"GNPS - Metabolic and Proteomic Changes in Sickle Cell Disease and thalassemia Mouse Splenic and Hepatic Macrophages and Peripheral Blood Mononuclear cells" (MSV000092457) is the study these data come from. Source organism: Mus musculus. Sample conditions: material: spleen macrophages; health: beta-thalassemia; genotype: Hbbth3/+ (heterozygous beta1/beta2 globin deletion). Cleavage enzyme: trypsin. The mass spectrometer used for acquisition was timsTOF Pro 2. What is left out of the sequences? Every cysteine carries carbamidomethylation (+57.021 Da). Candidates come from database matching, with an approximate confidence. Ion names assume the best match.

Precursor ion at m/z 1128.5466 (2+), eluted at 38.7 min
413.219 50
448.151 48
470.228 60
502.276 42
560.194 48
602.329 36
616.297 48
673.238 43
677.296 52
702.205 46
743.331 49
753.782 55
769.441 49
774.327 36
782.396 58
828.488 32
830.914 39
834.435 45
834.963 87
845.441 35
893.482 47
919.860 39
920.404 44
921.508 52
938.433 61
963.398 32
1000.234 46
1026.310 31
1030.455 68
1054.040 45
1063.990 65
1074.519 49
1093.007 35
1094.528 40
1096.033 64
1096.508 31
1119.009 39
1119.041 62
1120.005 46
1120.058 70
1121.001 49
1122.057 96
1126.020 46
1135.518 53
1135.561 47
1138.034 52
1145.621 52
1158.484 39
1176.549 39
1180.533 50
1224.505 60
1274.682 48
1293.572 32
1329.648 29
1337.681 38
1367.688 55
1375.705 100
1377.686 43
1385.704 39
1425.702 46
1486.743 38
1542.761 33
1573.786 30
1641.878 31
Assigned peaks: 602.329 -> y5, 1375.705 -> y12
ID: (pyro)-QQQLAGNGTPFEESLAGLQER 60%
Neutral mass: 2255.079 Da